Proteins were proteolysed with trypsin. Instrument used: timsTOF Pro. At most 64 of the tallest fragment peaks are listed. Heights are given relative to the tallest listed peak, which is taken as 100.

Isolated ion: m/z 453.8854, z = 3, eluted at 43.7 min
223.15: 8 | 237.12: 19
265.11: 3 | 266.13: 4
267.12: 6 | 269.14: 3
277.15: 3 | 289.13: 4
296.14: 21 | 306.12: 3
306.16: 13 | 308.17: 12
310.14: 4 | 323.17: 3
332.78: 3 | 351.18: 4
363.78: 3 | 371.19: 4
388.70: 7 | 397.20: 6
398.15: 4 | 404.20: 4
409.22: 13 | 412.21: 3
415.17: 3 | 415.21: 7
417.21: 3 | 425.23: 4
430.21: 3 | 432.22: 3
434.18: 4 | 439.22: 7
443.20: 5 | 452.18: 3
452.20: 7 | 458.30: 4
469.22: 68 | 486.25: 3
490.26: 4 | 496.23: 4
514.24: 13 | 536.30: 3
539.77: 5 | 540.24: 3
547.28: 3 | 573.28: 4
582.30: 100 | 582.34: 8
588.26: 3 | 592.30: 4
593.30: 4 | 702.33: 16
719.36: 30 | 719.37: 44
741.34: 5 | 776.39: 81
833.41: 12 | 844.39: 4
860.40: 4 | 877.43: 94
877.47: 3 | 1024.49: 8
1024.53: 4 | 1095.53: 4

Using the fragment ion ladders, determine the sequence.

With m/z 453.8854 and charge 3+, the precursor has a neutral mass of 1358.634 Da.

The y ions, taken from the C-terminus, build up from water plus a proton (19.018):
y2 306.16: +287.14 = a gap that may be M + R, or T + W (this step gives no order)
y3 469.22: +163.06 = Y
y4 582.30: +113.08 = L/I
y5 719.37: +137.07 = H
y6 776.39: +57.02 = G
y7 877.43: +101.04 = T
y8 1024.49: +147.06 = F
y9 1095.53: +71.04 = A
The last y ion falls 264.11 short of MH+, which corresponds to a gap that may be T + Y (this step gives no order)

So far the sequence reads <gap 264.11>AFTGHLY<gap 287.14>, with masses in place of the unread parts. Any L could be I.

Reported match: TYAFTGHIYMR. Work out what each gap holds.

264.11 = TY (calculated 264.111)
287.14 = MR (calculated 287.142)
The peptide's calculated mass is 1358.644 Da.

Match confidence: almost certain, 99%
Labelled peaks:
  306.16 y2
  469.22 y3
  582.30 y4
  719.37 y5
  776.39 y6
  388.70 y6^2
  877.43 y7
  439.22 y7^2
  1024.49 y8
  1095.53 y9
  289.13 y2-NH3
  452.20 y3-NH3
  702.33 y5-NH3
  860.40 y7-NH3
  430.21 y7-H2O^2
  539.77 y9-NH3^2
  237.12 a2
  277.15 IY internal
  296.14 TGH internal
  308.17 GHI internal
  409.22 TGHI internal
  443.20 FTGH internal